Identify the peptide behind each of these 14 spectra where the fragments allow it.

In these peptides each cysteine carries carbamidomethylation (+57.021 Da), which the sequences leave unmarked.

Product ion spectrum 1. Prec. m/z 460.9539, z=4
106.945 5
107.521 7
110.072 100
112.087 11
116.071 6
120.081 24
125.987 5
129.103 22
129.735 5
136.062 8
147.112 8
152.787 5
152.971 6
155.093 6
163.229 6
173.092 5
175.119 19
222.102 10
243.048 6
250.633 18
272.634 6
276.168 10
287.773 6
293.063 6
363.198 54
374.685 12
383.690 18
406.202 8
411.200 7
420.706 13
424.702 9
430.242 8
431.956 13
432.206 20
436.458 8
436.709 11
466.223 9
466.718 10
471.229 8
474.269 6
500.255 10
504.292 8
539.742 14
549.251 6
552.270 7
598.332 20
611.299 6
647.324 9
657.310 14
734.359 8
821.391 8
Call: ASRSS(ph)WHQSSFHSTR
Chance of being right: 0.40
Other possibilities: ASRS(ph)SWHQSSFHSTR (0.30); AS(ph)RSSWHQSSFHSTR (0.25)
Peak identities (best match): 175.12 = y1, 276.17 = y2, 363.20 = y3, 500.26 = y4, 250.63 = y4(2+), 647.32 = y5, 734.36 = y6, 821.39 = y7, 411.20 = y7(2+), 466.22 = y8-18(2+), 466.72 = y8-17(2+), 471.23 = b5-98, 657.31 = b6-98, 436.46 = prec-98(4+), 110.07 = H immonium, 112.09 = R-17 immonium, 120.08 = F immonium, 436.71 = prec-98(4+) 13C

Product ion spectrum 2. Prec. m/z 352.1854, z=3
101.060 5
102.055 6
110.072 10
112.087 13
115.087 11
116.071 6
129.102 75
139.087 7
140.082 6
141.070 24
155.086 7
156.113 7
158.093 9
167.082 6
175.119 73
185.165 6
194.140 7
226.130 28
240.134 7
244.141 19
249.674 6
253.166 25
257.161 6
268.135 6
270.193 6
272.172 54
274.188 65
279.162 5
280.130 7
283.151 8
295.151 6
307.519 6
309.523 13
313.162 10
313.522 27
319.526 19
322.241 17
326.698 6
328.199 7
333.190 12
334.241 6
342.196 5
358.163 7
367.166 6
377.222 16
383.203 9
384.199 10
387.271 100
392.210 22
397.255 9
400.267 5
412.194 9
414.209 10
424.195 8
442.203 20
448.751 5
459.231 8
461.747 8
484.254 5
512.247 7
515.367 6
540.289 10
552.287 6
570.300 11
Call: RDS(ph)KTLVR
Chance of being right: 0.55
Other possibilities: RDSKT(ph)LVR (0.40)
Peak identities (best match): 175.12 = y1, 274.19 = y2, 387.27 = y3, 194.14 = y3(2+), 392.21 = y6(2+), 158.09 = y1-17, 257.16 = y2-17, 383.20 = y6-18(2+), 570.30 = b5-98, 342.20 = b6-98(2+), 244.14 = a2, 319.53 = prec-98(3+), 112.09 = R-17 immonium

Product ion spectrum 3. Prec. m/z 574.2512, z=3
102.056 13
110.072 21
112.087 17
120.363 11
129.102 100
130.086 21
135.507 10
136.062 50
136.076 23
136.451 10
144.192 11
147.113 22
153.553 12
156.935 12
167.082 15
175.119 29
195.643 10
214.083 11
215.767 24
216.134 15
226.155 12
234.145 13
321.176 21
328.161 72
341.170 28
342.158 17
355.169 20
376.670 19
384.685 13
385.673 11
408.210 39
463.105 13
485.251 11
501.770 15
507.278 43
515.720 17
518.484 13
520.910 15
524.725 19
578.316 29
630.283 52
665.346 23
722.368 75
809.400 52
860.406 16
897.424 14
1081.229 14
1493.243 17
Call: TSRDTS(ph)PSSGSAVSSSK
Chance of being right: 0.60
Other possibilities: TSRDT(ph)SPSSGSAVSSSK (0.20); TS(ph)RDTSPSSGSAVSSSK (0.10); T(ph)SRDTSPSSGSAVSSSK (0.05)
Peak identities (best match): 147.11 = y1, 234.15 = y2, 321.18 = y3, 408.21 = y4, 507.28 = y5, 578.32 = y6, 665.35 = y7, 722.37 = y8, 809.40 = y9, 129.10 = y1-18, 130.09 = y1-17, 216.13 = y2-18, 328.16 = b3-17, 630.28 = b6-98, 112.09 = R-17 immonium

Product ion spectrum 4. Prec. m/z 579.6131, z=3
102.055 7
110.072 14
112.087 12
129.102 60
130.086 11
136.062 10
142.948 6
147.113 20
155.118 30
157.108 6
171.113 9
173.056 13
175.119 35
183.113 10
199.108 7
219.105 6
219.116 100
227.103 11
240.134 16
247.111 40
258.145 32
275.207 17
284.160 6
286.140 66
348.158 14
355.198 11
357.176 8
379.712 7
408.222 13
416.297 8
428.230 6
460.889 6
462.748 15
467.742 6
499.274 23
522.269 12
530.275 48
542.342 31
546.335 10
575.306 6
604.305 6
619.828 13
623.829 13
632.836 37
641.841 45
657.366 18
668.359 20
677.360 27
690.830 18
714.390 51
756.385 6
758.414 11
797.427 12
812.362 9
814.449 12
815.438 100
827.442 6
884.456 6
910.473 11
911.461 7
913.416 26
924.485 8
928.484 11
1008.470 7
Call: DGLAPEKTS(ph)PDRDKK
Chance of being right: 0.85
Other possibilities: DGLAPEKT(ph)SPDRDKK (0.15)
Formula: C69H118N21O29P; Precursor mass error: +1.9 ppm
Peak identities (best match): 147.11 = y1, 275.21 = y2, 546.34 = y4, 758.41 = y6, 379.71 = y6(2+), 690.83 = y11(2+), 522.27 = y13(3+), 173.06 = b2, 286.14 = b3, 357.18 = b4, 129.10 = y1-18, 130.09 = y1-17, 827.44 = y7-98, 928.48 = y8-98, 641.84 = y11-98(2+), 677.36 = y12-98(2+), 258.15 = a3, 355.20 = int. PEK, 102.06 = E immonium, 112.09 = R-17 immonium

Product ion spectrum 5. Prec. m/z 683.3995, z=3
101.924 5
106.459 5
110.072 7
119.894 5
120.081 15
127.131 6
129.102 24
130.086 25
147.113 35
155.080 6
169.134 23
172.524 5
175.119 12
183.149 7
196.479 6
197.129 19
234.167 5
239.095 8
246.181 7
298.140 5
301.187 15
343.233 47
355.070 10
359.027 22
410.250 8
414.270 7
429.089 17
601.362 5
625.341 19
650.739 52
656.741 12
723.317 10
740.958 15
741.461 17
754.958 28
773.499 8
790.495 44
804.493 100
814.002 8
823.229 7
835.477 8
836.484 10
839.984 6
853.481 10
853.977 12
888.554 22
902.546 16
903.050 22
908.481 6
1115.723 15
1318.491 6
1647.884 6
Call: RALS(ph)SAGPIPIRPPIVPVK
Chance of being right: 0.65
Other possibilities: RALSS(ph)AGPIPIRPPIVPVK (0.35)
Peak identities (best match): 147.11 = y1, 246.18 = y2, 343.23 = y3, 1115.72 = y10, 723.32 = b7, 853.48 = b16(2+), 129.10 = y1-18, 130.09 = y1-17, 410.25 = b4-98, 625.34 = b7-98, 835.48 = b9-98, 601.36 = b12-98(2+), 754.96 = b15-98(2+), 804.49 = b16-98(2+), 902.55 = b18-98(2+), 650.74 = prec-98(3+), 155.08 = int. GP, 169.13 = int. VP-28, 197.13 = int. VP, 853.98 = b16(2+) 13C, 903.05 = b18-98(2+) 13C

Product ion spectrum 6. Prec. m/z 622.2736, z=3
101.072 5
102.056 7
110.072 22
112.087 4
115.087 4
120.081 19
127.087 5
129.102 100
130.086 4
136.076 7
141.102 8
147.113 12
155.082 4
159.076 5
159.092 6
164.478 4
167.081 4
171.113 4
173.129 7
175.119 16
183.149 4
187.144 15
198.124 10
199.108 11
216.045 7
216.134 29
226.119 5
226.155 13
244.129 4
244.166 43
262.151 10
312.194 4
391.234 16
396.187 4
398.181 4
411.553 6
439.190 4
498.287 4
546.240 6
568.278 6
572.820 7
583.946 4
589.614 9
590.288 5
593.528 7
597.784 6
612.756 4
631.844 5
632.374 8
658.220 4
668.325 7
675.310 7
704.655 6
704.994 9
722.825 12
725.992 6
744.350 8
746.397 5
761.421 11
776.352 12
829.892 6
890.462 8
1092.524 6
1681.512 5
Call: SKS(ph)M(ox)DKSDEELQFPK
Chance of being right: 0.95
Formula: C75H122N19O32PS; Precursor mass error: +1.5 ppm
Peak identities: 147.11 = y1, 244.17 = y2, 391.23 = y3, 632.37 = y5, 761.42 = y6, 890.46 = y7, 1092.52 = y9, 668.33 = y11(2+), 216.13 = b2, 129.10 = y1-18, 130.09 = y1-17, 226.16 = y2-18, 776.35 = y13-98(2+), 198.12 = b2-18, 199.11 = b2-17, 675.31 = b6-98, 439.19 = b8-98(2+), 589.61 = prec-98(3+), 101.07 = Q immonium, 102.06 = E immonium, 120.08 = F immonium

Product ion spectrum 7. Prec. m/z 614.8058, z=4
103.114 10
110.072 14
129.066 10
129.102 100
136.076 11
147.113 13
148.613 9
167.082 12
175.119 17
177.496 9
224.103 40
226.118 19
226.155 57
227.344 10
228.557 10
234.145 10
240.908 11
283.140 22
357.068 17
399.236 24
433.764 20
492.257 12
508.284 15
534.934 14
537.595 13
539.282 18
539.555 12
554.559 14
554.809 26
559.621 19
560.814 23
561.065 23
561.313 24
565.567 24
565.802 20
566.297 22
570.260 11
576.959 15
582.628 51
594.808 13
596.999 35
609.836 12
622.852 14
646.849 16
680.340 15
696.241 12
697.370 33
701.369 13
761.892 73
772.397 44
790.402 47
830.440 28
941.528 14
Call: no reliable match

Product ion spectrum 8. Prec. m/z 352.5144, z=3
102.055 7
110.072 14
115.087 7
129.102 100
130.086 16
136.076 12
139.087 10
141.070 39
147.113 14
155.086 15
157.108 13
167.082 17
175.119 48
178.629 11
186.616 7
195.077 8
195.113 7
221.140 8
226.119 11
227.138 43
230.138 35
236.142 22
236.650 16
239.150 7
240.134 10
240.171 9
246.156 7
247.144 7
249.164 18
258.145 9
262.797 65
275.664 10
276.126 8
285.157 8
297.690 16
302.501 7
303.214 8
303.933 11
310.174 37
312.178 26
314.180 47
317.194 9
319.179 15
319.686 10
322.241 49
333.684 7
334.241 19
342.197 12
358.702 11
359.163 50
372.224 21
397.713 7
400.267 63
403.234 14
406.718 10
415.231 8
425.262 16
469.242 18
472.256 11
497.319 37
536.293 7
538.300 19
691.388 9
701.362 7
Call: KKYPS(ph)PQK
Chance of being right: 0.99
Formula: C45H75N12O15P; Precursor mass error: +0.1 ppm
Peak identities: 147.11 = y1, 372.22 = y3, 186.62 = y3(2+), 129.10 = b2(2+), 130.09 = y1-17, 258.15 = y2-17, 538.30 = y5-98, 701.36 = y6-98, 415.23 = y7-98(2+), 240.17 = b2-17, 403.23 = b3-17, 342.20 = b6-98(2+), 136.08 = Y immonium

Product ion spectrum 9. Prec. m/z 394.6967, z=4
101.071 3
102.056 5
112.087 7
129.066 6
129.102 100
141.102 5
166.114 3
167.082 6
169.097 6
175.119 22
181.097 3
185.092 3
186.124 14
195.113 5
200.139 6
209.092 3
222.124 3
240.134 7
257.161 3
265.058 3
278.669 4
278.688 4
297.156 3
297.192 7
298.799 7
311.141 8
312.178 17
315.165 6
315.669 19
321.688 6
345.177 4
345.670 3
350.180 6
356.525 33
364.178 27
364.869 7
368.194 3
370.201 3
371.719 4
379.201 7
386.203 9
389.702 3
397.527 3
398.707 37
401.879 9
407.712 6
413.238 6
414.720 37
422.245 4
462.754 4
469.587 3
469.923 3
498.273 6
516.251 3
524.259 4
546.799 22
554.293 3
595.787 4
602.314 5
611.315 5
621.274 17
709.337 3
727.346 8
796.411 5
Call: AGKEPAKPS(ph)PSRDR
Chance of being right: 0.98
Formula: C62H107N22O24P; Precursor mass error: +0.7 ppm
Peak identities: 175.12 = y1, 315.67 = y5(2+), 298.80 = y7(3+), 595.79 = y10(2+), 397.53 = y10(3+), 129.07 = b2, 257.16 = b3, 386.20 = b4, 554.29 = b6, 516.25 = y4-17, 350.18 = y6-98(2+), 796.41 = y7-98, 398.71 = y7-98(2+), 462.75 = y8-98(2+), 498.27 = y9-98(2+), 546.80 = y10-98(2+), 611.32 = y11-98(2+), 240.13 = b3-17, 368.19 = b4-18, 185.09 = b4-17(2+), 101.07 = a2, 370.20 = prec-98(4+), 297.16 = int. GKE-18, 297.19 = int. PAK, 315.17 = int. GKE, 102.06 = E immonium, 112.09 = R-17 immonium

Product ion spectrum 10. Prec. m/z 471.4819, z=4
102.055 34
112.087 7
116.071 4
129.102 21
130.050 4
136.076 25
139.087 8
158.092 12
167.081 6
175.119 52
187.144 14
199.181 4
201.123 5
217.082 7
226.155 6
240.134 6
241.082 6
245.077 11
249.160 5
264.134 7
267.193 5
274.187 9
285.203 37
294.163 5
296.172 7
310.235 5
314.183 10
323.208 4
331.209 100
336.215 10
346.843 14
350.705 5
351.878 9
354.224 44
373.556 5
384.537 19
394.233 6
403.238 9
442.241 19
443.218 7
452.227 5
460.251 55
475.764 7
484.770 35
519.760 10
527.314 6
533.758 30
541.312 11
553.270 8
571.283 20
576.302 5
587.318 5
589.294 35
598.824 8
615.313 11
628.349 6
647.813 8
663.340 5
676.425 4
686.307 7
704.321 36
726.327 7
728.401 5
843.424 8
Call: RKS(ph)PPKEYIDEEGVR
Chance of being right: 0.99
Formula: C78H128N23O29P; Precursor mass error: -0.1 ppm
Peak identities: 175.12 = y1, 274.19 = y2, 331.21 = y3, 460.25 = y4, 589.29 = y5, 704.32 = y6, 285.20 = b2, 452.23 = b7(2+), 533.76 = b8(2+), 647.81 = b10(2+), 158.09 = y1-17, 314.18 = y3-17, 442.24 = y4-18, 571.28 = y5-18, 686.31 = y6-18, 267.19 = b2-18, 354.22 = b3-98, 676.43 = b6-98, 403.24 = b7-98(2+), 484.77 = b8-98(2+), 541.31 = b9-98(2+), 598.82 = b10-98(2+), 663.34 = b11-98(2+), 217.08 = int. DE-28, 226.16 = int. PK, 245.08 = int. DE, 323.21 = int. PPK, 615.31 = int. PPKEY, 728.40 = int. PPKEYI, 102.06 = E immonium, 112.09 = R-17 immonium, 136.08 = Y immonium

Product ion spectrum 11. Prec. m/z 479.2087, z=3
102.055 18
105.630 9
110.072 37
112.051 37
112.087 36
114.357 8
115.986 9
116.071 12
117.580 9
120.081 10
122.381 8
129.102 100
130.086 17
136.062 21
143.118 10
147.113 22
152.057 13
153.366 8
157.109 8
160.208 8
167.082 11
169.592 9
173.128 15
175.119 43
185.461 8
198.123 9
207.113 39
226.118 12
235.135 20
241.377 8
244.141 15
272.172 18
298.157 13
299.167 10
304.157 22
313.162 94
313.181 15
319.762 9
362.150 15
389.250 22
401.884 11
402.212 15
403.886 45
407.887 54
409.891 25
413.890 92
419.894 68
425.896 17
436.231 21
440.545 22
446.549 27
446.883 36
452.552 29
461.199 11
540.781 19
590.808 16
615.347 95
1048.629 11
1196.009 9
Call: RSS(ph)RSS(ph)PELTR
Chance of being right: 0.65
Other possibilities: RSS(ph)RS(ph)SPELTR (0.20); RS(ph)SRSS(ph)PELTR (0.05)
Peak identities (best match): 175.12 = y1, 389.25 = y3, 615.35 = y5, 244.14 = b2, 157.11 = y1-18, 299.17 = y5-18(2+), 313.16 = b3-98, 235.14 = b4-98(2+), 362.15 = b6-98(2+), 446.55 = prec-98(3+), 102.06 = E immonium, 112.09 = R-17 immonium, 446.88 = prec-98(3+) 13C

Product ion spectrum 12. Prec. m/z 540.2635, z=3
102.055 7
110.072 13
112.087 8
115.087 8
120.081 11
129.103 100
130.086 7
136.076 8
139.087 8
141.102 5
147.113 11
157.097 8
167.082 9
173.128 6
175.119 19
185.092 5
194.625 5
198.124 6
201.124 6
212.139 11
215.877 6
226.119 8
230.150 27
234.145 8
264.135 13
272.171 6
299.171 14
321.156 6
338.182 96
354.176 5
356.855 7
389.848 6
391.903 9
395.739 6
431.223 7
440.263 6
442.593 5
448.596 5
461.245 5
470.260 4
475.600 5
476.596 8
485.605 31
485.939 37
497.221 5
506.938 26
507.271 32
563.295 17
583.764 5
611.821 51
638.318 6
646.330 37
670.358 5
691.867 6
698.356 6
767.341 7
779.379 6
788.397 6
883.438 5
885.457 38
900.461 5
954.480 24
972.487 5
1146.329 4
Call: TKS(ph)PPQPPRPDYR
Chance of being right: 0.99
Formula: C68H108N21O23P; Precursor mass error: +1.4 ppm
Peak identities: 175.12 = y1, 338.18 = y2, 900.46 = y7, 563.30 = y9(2+), 611.82 = y10(2+), 230.15 = b2, 321.16 = y2-17, 883.44 = y7-17, 646.33 = y11-98(2+), 212.14 = b2-18, 299.17 = b3-98, 112.09 = R-17 immonium, 136.08 = Y immonium

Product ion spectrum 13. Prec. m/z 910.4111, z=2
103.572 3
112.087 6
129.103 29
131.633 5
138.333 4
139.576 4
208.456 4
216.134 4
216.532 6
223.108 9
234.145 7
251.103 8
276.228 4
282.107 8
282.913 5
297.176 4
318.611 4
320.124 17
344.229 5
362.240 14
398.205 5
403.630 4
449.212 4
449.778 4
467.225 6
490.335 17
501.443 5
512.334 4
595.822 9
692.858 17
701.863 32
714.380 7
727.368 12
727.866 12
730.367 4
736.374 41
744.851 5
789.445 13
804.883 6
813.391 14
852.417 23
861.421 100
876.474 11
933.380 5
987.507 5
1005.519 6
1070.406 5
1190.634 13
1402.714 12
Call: SYS(ph)PDGKESPSDKKSK
Chance of being right: 0.99
Formula: C73H119N20O32P; Precursor mass error: +2.2 ppm
Peak identities: 234.15 = y2, 362.24 = y3, 490.34 = y4, 789.45 = y7, 876.47 = y8, 1005.52 = y9, 1190.63 = y11, 595.82 = y11(2+), 1402.71 = y13, 701.86 = y13(2+), 251.10 = b2, 129.10 = y1-18, 216.13 = y2-18, 344.23 = y3-18, 987.51 = y9-18, 692.86 = y13-18(2+), 736.37 = y14-98(2+), 320.12 = b3-98, 744.85 = b14-98(2+), 223.11 = a2, 861.42 = prec-98(2+), 398.21 = int. PDGK

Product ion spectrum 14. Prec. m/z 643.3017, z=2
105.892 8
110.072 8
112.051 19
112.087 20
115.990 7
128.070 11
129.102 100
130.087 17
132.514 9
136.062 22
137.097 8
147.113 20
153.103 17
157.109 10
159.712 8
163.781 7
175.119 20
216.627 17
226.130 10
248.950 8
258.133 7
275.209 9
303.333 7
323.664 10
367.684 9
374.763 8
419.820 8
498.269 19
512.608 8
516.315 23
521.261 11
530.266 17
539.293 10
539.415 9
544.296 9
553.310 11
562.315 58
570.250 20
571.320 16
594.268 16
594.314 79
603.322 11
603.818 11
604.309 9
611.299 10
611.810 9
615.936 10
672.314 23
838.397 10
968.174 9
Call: not identified

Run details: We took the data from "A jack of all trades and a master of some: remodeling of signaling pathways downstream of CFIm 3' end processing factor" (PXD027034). Derived from Homo sapiens. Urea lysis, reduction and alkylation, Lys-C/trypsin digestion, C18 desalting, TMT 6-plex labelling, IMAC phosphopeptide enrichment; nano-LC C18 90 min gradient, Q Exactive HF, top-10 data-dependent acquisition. What were the spectra measured on? Q Exactive HF.